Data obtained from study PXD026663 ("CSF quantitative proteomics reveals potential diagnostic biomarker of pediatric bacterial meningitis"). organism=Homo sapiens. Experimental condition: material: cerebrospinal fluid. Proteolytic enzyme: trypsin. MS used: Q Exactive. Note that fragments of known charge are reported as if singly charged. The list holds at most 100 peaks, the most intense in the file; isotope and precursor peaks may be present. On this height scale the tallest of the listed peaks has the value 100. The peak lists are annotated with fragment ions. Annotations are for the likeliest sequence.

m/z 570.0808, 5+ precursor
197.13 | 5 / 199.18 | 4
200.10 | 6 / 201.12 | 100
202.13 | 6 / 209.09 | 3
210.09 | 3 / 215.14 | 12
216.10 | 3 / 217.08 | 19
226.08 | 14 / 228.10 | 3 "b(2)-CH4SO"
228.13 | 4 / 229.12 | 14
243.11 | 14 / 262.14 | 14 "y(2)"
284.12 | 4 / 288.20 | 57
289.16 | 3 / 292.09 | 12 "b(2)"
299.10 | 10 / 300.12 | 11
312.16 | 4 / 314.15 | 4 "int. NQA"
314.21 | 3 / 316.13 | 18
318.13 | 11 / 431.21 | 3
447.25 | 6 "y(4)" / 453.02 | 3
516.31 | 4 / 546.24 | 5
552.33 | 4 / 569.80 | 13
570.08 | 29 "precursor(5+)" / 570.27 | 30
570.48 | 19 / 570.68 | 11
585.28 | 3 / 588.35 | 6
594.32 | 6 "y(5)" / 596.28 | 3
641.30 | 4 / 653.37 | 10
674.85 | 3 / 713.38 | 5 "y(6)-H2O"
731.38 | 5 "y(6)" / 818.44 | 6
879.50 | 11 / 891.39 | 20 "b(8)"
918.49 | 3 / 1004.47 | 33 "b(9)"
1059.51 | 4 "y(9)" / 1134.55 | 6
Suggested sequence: (+57.02)-SM(+15.99)GGKEDLIWELLNQAQEHFGKDK
Est. probability: 0.30
Other possibilities: another sequence or form, probability 0.70